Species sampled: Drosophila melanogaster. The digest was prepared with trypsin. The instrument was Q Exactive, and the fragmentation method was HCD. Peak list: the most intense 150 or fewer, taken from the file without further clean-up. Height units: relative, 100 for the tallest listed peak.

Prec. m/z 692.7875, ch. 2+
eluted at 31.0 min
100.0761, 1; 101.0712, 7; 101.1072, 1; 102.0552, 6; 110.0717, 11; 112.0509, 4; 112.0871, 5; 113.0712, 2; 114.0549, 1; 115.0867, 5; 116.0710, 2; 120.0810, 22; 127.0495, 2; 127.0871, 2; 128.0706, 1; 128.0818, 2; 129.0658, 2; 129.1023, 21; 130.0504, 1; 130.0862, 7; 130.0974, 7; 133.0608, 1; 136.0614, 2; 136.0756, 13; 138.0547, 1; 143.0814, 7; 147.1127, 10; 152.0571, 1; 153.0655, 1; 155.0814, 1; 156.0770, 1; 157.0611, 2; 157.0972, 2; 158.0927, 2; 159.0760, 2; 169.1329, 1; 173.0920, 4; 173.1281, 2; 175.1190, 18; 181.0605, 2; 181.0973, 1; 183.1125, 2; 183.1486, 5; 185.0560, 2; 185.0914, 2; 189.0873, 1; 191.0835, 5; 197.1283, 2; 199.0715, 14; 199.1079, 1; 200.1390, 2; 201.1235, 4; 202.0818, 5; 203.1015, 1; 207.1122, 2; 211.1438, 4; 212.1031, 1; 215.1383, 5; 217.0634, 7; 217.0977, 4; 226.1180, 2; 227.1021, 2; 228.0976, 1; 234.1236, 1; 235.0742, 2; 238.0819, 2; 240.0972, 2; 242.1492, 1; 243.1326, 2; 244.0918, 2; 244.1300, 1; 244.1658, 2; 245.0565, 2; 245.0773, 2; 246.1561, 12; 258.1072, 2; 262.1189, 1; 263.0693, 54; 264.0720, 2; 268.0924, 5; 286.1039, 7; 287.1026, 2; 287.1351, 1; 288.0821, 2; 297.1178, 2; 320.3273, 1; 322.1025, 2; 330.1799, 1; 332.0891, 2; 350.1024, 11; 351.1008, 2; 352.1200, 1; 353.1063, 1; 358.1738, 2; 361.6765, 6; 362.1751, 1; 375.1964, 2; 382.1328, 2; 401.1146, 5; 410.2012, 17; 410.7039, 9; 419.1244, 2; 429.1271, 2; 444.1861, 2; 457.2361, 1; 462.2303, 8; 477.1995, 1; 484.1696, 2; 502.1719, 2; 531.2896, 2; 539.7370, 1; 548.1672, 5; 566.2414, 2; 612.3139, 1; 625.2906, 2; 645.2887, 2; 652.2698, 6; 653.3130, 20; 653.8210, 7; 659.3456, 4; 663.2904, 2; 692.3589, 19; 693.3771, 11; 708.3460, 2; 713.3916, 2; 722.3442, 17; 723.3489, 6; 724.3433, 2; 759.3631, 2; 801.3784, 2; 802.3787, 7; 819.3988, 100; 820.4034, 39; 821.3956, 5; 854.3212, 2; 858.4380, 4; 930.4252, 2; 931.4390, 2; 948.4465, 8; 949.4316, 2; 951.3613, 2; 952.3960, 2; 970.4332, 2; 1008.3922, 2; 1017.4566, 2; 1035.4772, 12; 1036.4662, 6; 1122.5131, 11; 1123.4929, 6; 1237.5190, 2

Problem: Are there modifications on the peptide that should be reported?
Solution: Reportable modification: yes; oxidation on M1.

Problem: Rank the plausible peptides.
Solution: M[Oxidation]DSSEPPYSEAR
Certainty: near certain
Other contenders: none

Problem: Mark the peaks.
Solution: 819.3988 [y7]; 263.0693 [b2]; 820.4034 [y7 iso1]; 175.1190 [y1]; 722.3442 [y6]; 410.2012 [y7++]; 199.0715 [b2-CH4SO]; 136.0756 [Y immonium]; 246.1561 [y2]; 1035.4772 [y9]; 350.1024 [b3]; 1122.5131 [y10]; 410.7039 [y7++ iso1]; 948.4465 [y8]; 462.2303 [y4]; 286.1039 [b3-CH4SO]; 802.3787 [y7-NH3]; 102.0552 [E immonium]; 723.3489 [y6 iso1]; 361.6765 [y6++]; 112.0871 [R-NH3 immonium]; 548.1672 [b5-H2O]; 332.0891 [b3-H2O]; 235.0742 [a2]; 1017.4566 [y9-H2O]; 930.4252 [y8-H2O]; 264.0720 [b2 iso1]; 625.2906 [y5]; 419.1244 [b4-H2O]; 245.0565 [b2-H2O]; 227.1021 [int. EP]; 358.1738 [y3-NH3]; 801.3784 [y7-H2O]; 322.1025 [a3]; 1237.5190 [y11]; 645.2887 [int. PPYSEA]; 375.1964 [y3]; 158.0927 [y1-NH3]; 199.1079 [int. EP-CO]; 362.1751 [y6++ iso1]; 477.1995 [int. PYSE]

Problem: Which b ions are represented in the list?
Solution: b2 and b3.

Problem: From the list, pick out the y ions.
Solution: y1, y2, y3, y4, y5, y6, y7, y8, y9, y10 and y11.

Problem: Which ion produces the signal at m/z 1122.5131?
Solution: Ion y10 is the peak at m/z 1122.5131: the last 10 residues (SSEPPYSEAR), charge 1+.